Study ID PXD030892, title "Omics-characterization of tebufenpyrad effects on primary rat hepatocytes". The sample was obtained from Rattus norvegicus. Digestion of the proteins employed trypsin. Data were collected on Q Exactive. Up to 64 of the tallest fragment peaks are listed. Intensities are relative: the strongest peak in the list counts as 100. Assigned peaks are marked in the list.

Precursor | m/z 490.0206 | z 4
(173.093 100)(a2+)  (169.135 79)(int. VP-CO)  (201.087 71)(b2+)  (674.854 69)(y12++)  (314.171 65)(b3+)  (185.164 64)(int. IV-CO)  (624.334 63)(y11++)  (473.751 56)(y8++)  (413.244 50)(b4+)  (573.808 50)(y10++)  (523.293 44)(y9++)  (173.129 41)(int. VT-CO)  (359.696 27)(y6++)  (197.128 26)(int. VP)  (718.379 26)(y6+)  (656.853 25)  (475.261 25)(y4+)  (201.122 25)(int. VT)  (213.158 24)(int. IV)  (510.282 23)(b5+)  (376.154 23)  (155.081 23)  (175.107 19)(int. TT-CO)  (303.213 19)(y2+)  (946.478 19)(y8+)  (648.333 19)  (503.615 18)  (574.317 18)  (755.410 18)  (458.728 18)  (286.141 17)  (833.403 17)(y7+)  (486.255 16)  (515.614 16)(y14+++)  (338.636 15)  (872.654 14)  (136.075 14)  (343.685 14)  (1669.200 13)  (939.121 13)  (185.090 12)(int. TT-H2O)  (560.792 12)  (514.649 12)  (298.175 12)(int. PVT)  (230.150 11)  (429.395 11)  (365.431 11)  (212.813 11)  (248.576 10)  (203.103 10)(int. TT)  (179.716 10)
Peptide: AEIVPVTTTVLDDKGDRK
Posterior probability: 0.99
Lower-ranked matches: nothing close
Mods: none | Precursor mass error: +0.3 ppm | Explained intensity: 74% | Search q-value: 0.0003